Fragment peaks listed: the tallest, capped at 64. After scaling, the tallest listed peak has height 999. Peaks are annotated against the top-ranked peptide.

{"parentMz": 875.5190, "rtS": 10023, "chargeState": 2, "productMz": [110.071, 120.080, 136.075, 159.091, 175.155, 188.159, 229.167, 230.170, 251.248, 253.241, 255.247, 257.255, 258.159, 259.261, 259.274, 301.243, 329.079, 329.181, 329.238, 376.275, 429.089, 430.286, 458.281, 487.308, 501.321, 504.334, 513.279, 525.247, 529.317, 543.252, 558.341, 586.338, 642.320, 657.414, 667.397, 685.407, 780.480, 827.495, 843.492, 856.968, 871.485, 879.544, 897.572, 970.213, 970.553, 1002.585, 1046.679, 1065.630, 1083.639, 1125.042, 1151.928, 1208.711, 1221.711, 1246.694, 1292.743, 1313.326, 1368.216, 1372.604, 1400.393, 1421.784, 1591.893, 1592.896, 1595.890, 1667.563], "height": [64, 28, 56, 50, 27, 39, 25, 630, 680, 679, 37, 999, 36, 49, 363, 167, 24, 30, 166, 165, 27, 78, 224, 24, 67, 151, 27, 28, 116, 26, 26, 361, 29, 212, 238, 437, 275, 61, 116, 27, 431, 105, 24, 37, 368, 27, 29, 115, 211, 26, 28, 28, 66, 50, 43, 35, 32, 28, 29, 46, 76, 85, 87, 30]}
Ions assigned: y1 (376.275), y2 (504.334), y3 (667.397), y4 (780.480), y5 (879.544), y6 (1065.630), y8 (1221.711), y9 (1292.743), y10 (1421.784), b1 (329.238), b2 (458.281), b3 (529.317), b4 (586.338), b5 (685.407), b6 (871.485), b7 (970.553), b8 (1083.639), b9 (1246.694), y2-NH3 (487.308), a1 (301.243), a2 (430.286), a3 (501.321), a4 (558.341), a5 (657.414), a6 (843.492), immonium Y (136.075), immonium W (159.091), cleaved tag (230.170)
Candidate: [+229.1629]-VEAGVWVLYQK[+229.1629]
Posterior probability: 99%
Runners-up: none found
Mods: a TMT 6/10/11-plex tag on the N-terminus and a TMT 6/10/11-plex tag on K11 | Formula: C78[13C]8H134N16[15N]2O20 | Calculated mass: 1749.0231 Da | Error: +0.2 ppm | Backbone bonds with an ion: 10 of 10 | Protein's organism: Mytilus galloprovincialis | Order taken from the database: none

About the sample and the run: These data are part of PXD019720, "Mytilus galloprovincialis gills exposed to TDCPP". The sample comes from Mytilus galloprovincialis. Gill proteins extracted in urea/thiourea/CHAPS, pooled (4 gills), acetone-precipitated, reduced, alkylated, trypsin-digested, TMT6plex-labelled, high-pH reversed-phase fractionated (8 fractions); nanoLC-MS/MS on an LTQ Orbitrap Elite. Sample details: run type: fraction series; material: gills; mixed conditions: control, solvent control (acetone) and TDCPP 10 µg/L at 7 and 28 days; extract: high pH reversed-phase peptide fraction; fraction: fraction 7. Proteolytic enzyme: trypsin. Instrument = LTQ Orbitrap Elite.